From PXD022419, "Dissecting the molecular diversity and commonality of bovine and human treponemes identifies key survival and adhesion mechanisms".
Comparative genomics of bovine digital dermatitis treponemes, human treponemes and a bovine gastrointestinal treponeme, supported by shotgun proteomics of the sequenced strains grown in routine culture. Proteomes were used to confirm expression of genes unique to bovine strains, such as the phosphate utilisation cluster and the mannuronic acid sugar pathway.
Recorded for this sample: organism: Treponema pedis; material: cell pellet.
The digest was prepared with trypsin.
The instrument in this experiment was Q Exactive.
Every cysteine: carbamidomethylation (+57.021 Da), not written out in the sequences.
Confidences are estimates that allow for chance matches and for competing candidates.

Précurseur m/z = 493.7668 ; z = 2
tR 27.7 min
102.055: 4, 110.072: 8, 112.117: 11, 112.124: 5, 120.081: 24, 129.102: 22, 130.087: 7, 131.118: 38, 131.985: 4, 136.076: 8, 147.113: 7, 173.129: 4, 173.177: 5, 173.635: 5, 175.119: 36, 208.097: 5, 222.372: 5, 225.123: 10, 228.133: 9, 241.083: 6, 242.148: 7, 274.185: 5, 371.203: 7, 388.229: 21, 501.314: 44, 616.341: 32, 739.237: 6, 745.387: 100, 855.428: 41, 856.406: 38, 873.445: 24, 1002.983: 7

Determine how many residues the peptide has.
Peptide length = 8 residues.

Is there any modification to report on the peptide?
Modifications to report: none.

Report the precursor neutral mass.
985.519 Da, the result of (m/z minus 1.00728) times 2.

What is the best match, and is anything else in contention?
IQEDLNVR, almost certain

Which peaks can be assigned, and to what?
y1 at 175.119; y2 at 274.185; y3 at 388.229; y4 at 501.314; y5 at 616.341; y6 at 745.387; y7 at 873.445; b2 at 242.148; y3-NH3 at 371.203; y7-H2O at 855.428; y7-NH3 at 856.406; b2-NH3 at 225.123; int LN at 228.133; immonium E at 102.055

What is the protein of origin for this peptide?
Lon protease (lon, S5ZQV9, Treponema pedis), residues 219 to 226.

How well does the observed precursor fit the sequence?
-0.2 ppm, based on a calculated m/z of 493.7669.